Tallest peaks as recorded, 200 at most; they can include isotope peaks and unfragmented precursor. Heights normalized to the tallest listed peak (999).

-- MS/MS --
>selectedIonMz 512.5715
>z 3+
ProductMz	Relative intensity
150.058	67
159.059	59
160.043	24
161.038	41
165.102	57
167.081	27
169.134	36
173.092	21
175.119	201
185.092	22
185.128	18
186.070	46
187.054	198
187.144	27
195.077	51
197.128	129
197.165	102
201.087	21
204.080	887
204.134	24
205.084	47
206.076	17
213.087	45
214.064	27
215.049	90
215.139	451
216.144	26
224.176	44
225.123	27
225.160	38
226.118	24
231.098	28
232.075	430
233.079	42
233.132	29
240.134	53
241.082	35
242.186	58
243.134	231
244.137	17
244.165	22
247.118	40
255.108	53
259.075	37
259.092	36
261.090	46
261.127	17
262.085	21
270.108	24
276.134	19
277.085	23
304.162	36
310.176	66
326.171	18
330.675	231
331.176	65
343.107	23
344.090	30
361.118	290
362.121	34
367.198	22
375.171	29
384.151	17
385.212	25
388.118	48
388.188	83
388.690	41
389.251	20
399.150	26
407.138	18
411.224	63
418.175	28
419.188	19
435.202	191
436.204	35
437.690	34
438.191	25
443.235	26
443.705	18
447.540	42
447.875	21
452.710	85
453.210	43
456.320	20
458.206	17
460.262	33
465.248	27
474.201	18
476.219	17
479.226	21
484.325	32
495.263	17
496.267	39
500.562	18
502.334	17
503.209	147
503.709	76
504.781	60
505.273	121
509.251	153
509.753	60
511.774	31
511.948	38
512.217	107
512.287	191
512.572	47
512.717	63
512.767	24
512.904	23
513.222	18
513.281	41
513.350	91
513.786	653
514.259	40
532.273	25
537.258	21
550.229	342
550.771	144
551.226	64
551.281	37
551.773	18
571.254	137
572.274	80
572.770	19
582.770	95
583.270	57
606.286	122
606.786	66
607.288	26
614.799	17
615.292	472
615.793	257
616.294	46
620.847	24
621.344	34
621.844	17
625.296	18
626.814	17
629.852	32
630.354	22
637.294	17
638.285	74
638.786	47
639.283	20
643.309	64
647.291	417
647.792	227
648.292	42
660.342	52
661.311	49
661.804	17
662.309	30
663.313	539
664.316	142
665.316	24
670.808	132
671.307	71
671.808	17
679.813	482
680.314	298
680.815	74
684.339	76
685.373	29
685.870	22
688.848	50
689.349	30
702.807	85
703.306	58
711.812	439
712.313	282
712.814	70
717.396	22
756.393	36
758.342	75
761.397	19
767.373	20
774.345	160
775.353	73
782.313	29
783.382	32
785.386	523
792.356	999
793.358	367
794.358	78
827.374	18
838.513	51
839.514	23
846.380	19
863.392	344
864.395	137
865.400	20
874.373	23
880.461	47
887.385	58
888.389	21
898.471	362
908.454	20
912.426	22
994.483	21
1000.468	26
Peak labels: 175.119: y1; 215.139: a2; 216.144: a2 isotope; 225.123: b2-H2O; 243.134: b2; 244.137: b2 isotope; 304.162: y2; 330.675: y5 2+; 331.176: y5 2+ isotope; 388.188: y6 2+; 388.690: y6 2+ isotope; 443.235: y3-NH3; 443.705: y7-H2O 2+; 452.710: y7 2+; 453.210: y7 2+ isotope; 460.262: y3; 509.251: y8 2+; 509.753: y8 2+ isotope; 512.572: precursor 3+; 512.904: precursor 3+ isotope; 550.771: y9-CH4SO 2+; 572.274: y4-NH3; 582.770: y9 2+; 583.270: y9 2+ isotope; 615.292: y10-CH4SO 2+; 615.793: y10-CH4SO 2+ isotope; 616.294: y10-CH4SO 2+ 2nd isotope; 638.285: y10-H2O 2+; 638.786: y10-H2O 2+ isotope; 639.283: y10-H2O 2+ 2nd isotope; 647.291: y10 2+; 647.792: y10 2+ isotope; 648.292: y10 2+ 2nd isotope; 660.342: y5; 679.813: y11-CH4SO 2+; 680.314: y11-CH4SO 2+ isotope; 680.815: y11-CH4SO 2+ 2nd isotope; 702.807: y11-H2O 2+; 703.306: y11-H2O 2+ isotope; 711.812: y11 2+; 712.313: y11 2+ isotope; 712.814: y11 2+ 2nd isotope; 758.342: y6-NH3; 887.385: y7-NH3; 888.389: y7-NH3 isotope; 1000.468: y8-NH3
Best hit: IEEM[Oxidation]LEN[Deamidated]AERER (0.99)
Elemental formula: C61H102N18O26S
Calculated mass: 1534.6933 Da
Explained intensity: 33%
Cleavages seen: 10 of 11
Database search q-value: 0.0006
From protein: Double-strand break repair protein MRE11 (MRE11, P49959)
Location: 340-351
Taxon: Homo sapiens

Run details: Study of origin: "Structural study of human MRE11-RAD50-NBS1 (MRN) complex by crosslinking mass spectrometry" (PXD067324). Source species: Homo sapiens. Sample conditions: material: purified recombinant MRN complex with ATM and DNA; strain: Expi293F (expression host); treatment: BS3 crosslinking with 80 bp dsDNA, ATP and ATM; extract: in-gel trypsin digest. Proteolytic enzyme: trypsin. The experiment used Orbitrap Exploris 480 as its mass spectrometer. Fragment m/z values are singly charged equivalents where a charge could be assigned, and as recorded otherwise.